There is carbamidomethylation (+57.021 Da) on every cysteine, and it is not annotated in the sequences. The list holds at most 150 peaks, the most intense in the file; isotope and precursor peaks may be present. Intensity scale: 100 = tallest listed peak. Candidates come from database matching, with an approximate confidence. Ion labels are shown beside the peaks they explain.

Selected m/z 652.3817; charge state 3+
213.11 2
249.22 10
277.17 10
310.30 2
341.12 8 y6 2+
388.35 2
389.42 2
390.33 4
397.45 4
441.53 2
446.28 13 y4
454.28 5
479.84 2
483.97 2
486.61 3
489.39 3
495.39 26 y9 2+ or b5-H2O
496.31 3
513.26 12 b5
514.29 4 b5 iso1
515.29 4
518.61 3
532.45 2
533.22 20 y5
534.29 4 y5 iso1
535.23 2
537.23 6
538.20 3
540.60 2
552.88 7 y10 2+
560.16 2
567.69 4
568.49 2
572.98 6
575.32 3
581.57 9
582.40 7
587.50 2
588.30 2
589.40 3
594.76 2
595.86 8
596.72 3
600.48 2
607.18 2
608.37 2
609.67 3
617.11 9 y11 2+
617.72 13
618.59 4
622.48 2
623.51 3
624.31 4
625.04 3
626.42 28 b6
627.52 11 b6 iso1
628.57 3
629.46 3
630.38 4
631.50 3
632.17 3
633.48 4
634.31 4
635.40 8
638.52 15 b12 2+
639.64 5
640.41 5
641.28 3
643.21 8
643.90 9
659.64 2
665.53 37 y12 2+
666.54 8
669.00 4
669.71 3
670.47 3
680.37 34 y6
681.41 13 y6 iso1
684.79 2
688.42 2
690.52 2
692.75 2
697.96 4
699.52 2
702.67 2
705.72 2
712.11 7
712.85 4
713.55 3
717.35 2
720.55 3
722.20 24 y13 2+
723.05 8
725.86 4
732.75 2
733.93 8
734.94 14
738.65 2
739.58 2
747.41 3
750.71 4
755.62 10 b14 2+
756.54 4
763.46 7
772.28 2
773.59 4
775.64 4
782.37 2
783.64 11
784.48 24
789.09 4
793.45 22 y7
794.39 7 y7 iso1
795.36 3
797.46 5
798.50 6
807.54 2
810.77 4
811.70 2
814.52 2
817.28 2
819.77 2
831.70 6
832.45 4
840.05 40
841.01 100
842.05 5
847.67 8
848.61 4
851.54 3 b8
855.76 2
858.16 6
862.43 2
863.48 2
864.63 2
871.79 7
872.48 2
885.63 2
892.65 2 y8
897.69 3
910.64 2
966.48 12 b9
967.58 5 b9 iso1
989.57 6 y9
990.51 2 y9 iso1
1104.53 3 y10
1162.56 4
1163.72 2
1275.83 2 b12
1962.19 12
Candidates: {"GKLTILPQDPVLFSGTLR": "confident, 99%"}
PTMs: none | Elemental formula: C90H151N23O25 | Error: -1.0 ppm

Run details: Sample origin: Magallana gigas. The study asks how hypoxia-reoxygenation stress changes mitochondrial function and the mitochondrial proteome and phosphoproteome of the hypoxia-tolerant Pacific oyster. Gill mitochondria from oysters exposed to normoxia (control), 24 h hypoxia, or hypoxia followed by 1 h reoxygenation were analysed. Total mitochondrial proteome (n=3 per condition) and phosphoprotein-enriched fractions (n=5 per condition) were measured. Sample details: material: gill mitochondria; extract: phosphoprotein-enriched mitochondrial proteins. Cleaved with trypsin. Fragment tolerance: 0.5 m/z.